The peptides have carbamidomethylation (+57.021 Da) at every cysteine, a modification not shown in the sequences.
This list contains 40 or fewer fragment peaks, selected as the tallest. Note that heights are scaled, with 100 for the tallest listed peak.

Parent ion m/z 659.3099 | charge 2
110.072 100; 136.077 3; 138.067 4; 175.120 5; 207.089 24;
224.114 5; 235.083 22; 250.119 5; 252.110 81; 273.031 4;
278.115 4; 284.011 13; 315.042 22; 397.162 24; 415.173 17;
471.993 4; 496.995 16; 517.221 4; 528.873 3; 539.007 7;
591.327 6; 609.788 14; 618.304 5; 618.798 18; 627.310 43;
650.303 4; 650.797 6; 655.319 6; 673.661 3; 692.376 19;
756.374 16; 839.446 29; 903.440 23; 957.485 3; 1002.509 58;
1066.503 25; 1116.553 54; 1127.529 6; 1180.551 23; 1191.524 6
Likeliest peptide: HNYFTGYLM(ox)R
Confidence: near certain, 99%
Mods: oxidation on M9
Elemental formula: C60H84N16O16S
Calculated monoisotopic mass: 1316.5972 Da
Bond coverage: 6 of 9
Source protein: Beta-1,3-galactosyltransferase 2 (B3GALT2, O43825)
Organism: Homo sapiens
Precursor neutral mass: 1316.605 Da
Residues the ladder does not order: G6-M9
Explained peaks: 175.120: y1, 655.319: y5, 756.374: y6, 903.440: y7, 1066.503: y8, 1180.551: y9, 252.110: b2, 415.173: b3, 591.327: y5-CH4SO, 692.376: y6-CH4SO, 839.446: y7-CH4SO, 1002.509: y8-CH4SO, 1116.553: y9-CH4SO, 235.083: b2-NH3, 397.162: b3-H2O, 224.114: a2, 627.310: prec-CH4SO++, 650.303: prec-H2O++, 650.797: prec-NH3++, 250.119: int(NY-CO), 278.115: int(NY), 110.072: immonium H, 136.077: immonium Y

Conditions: The origin of the sample is Homo sapiens. The proteins underwent trypsin digestion. Fragmentation by HCD.